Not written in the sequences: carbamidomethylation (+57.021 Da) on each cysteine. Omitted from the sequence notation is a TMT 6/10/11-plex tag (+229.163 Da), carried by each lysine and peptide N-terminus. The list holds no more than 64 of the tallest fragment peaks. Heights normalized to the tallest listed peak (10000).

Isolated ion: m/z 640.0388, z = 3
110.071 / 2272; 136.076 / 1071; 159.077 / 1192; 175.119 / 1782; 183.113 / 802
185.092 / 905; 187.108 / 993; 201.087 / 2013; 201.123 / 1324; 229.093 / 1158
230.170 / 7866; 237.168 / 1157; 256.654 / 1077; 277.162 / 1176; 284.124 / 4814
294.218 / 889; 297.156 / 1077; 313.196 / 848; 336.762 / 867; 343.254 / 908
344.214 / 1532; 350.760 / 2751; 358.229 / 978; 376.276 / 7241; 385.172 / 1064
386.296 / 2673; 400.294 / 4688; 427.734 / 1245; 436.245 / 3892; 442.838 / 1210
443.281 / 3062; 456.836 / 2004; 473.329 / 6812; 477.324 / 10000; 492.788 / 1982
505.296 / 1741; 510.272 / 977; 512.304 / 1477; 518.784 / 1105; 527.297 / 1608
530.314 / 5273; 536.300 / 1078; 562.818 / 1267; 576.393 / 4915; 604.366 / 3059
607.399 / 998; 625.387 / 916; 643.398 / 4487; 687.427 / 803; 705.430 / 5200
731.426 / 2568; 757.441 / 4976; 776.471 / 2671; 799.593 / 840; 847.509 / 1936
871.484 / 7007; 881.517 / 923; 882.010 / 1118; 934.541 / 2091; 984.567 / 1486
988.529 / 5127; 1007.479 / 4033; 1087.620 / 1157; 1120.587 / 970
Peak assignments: 159.077 (internal SA) | 183.113 (internal SL-H2O) | 187.108 (internal VS) | 201.087 (internal AE) | 201.123 (internal SL) | 229.093 (internal NN) | 230.170 (cleaved tag) | 344.214 (b1) | 376.276 (y1) | 443.281 (b2) | 477.324 (y2) | 512.304 (b3-H2O) | 530.314 (b3) | 576.393 (y3) | 625.387 (b4-H2O) | 643.398 (b4) | 687.427 (y4-H2O) | 705.430 (y4) | 757.441 (b5) | 776.471 (y5) | 847.509 (y6) | 871.484 (b6) | 934.541 (y7) | 984.567 (b7)
Match: NVSLNNLSAAEVTK, 0.99
Modified residues: only the fixed ones
Elemental formula: C77[13C]8H146N20[15N]2O27
Monoisotopic mass: 1917.0937 Da
Matched intensity: 51%
Bonds covered: 13 of 13
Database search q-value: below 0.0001
From protein: NADH dehydrogenase [ubiquinone] 1 alpha subcomplex subunit 2 (Ndufa2, D3ZS58)
Organism: Rattus norvegicus
Precursor neutral mass: 1917.095 Da

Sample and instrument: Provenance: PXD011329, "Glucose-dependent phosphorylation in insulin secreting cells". The sample material stems from Rattus norvegicus. Recorded for this sample: strain: INS-1E; material: cell lysate; medium: Krebs-Ringer bicarbonate HEPES buffer; multiplexed conditions: high glucose 16.7 mM and low glucose 2.5 mM at 5, 30 and 60 min. The protease used was trypsin. Instrument for these spectra: LTQ Orbitrap Elite.